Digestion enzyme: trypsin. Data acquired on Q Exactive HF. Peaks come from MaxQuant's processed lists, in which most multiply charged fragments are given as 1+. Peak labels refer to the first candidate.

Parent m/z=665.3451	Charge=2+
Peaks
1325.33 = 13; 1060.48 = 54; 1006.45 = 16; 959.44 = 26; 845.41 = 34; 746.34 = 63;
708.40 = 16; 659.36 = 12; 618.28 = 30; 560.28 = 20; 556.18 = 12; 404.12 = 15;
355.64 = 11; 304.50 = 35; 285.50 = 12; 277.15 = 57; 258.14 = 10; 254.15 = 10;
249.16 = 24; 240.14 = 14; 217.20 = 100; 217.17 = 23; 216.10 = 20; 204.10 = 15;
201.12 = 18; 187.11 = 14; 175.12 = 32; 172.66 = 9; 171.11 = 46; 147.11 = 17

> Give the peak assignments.
175.12 y1, 618.28 y5, 746.34 y6, 845.41 y7, 959.44 y8, 1060.48 y9, 171.11 b2

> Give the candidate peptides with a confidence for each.
AVVTNVQAENER
Assignment confidence: 90%